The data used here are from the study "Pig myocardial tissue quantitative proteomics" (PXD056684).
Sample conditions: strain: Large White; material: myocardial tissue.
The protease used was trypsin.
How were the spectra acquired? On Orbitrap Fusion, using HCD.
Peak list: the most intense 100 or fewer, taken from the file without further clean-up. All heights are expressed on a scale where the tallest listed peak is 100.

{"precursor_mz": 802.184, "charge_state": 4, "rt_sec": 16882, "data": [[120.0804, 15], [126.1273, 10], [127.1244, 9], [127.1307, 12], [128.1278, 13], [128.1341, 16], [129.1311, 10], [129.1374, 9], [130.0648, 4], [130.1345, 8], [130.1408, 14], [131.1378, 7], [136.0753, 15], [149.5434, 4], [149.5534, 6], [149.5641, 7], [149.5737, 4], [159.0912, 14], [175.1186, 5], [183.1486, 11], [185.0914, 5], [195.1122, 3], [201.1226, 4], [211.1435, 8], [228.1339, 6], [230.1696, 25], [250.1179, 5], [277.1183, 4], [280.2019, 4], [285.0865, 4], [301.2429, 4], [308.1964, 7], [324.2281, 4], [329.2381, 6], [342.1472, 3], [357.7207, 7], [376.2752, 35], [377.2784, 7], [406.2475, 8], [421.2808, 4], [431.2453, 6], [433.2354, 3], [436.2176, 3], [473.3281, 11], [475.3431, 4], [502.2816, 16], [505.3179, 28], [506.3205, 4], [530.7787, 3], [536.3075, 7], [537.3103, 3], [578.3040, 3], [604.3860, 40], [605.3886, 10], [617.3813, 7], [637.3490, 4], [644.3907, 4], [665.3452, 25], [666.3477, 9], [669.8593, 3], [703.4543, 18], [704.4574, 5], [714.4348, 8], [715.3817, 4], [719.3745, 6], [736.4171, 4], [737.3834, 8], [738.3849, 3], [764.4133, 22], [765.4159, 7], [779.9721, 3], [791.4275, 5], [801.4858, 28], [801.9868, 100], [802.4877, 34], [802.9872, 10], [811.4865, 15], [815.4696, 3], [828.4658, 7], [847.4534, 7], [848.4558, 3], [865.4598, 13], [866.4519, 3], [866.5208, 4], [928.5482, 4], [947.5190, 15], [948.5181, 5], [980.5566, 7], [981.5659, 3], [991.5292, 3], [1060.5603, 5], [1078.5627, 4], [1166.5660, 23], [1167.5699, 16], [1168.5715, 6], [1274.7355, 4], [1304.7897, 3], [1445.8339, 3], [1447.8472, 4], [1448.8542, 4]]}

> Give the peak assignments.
[(126.1273, "reporter ion"), (127.1244, "reporter ion"), (127.1307, "reporter ion"), (128.1278, "reporter ion"), (128.1341, "reporter ion"), (129.1311, "reporter ion"), (129.1374, "reporter ion"), (130.1345, "reporter ion"), (130.1408, "reporter ion"), (131.1378, "reporter ion"), (136.0753, "imm. Y"), (159.0912, "imm. W"), (183.1486, "internal PI-CO"), (185.0914, "internal SP"), (195.1122, "internal PP"), (201.1226, "internal VT"), (211.1435, "internal PI"), (228.1339, "internal IN"), (230.1696, "intact tag"), (308.1964, "internal PPI"), (324.2281, "internal PII"), (376.2752, "y(1)+"), (377.2784, "y(1)+ isotope"), (421.2808, "internal PPII"), (431.2453, "b(2)+"), (502.2816, "b(3)+"), (505.3179, "y(2)+"), (506.3205, "y(2)+ isotope"), (536.3075, "internal PPIID"), (537.3103, "internal PPIID isotope"), (604.3860, "y(3)+"), (605.3886, "y(3)+ isotope"), (637.3490, "a(4)+"), (665.3452, "b(4)+"), (666.3477, "b(4)+ isotope"), (703.4543, "y(4)+"), (704.4574, "y(4)+ isotope"), (736.4171, "a(5)+"), (764.4133, "b(5)+"), (765.4159, "b(5)+ isotope"), (847.4534, "b(6)-H2O+"), (848.4558, "b(6)-H2O+ isotope"), (865.4598, "b(6)+"), (866.5208, "y(5)+"), (980.5566, "y(6)+"), (981.5659, "y(6)+ isotope"), (1166.5660, "b(8)+"), (1167.5699, "b(8)+ isotope"), (1168.5715, "b(8)+ 2nd isotope"), (1447.8472, "y(11)+"), (1448.8542, "y(11)+ isotope")]

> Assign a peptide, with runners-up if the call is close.
[TMT6plex]-NSAYVTWDPPIIDGGSPIINYVVEK[TMT6plex] [confident]

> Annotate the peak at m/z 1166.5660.
The m/z 1166.5660 peak is b(8)+, meaning the first 8 residues (NSAYVTWD), charge 1+.

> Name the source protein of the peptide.
Titin (A0A480SN35), residues 14576 to 14600; the same sequence is also encoded elsewhere (other genes: 19).

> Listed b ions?
b2, b3, b4, b5, b6 and b8.

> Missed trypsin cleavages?
None.